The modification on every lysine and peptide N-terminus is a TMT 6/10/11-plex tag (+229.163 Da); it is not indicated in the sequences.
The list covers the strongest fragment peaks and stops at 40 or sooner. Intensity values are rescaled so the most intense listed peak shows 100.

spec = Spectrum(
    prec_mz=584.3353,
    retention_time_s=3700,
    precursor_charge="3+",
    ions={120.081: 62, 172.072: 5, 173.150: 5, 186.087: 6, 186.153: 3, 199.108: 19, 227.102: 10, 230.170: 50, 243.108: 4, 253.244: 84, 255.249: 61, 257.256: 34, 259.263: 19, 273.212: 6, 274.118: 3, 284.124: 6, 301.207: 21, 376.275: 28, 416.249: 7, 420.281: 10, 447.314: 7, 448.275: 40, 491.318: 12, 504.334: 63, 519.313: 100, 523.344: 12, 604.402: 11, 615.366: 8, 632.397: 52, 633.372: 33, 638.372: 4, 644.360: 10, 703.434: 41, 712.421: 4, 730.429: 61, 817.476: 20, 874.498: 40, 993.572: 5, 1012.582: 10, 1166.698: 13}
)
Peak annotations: imm. F = 120.081, int. NG = 172.072, int. AN = 186.087, int. PE-CO = 199.108, int. PE = 227.102, whole tag = 230.170, int. ANG = 243.108, a_1 = 273.212, int. PEG = 284.124, b_1 = 301.207, y_1 = 376.275, a_2 = 420.281, y_2 = 447.314, b_2 = 448.275, a_3 = 491.318, y_3 = 504.334, b_3 = 519.313, a_4 = 604.402, y_4-H2O = 615.366, b_4 = 632.397, y_4 = 633.372, b_5 = 703.434, y_5-H2O = 712.421, y_5 = 730.429, b_6 = 817.476, b_7 = 874.498
Sequence: AFAIANGFPEGAK (prob. 0.99)
PTMs: only the fixed ones; Elemental formula: C76[13C]8H129N17[15N]2O21; Error: +1.2 ppm; Bonds covered: 12 of 12; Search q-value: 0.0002; Species: Pisum sativum; Observed mass: 1749.984 Da; Order not fixed by the main ion series: none

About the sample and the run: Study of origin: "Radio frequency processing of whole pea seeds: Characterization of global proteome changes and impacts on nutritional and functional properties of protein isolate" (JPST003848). In terms of species, the sample is from Lathyrus oleraceus subsp. oleraceus. Sample conditions: material: seed protein isolate. Protein cleavage by trypsin. Spectra from Q Exactive.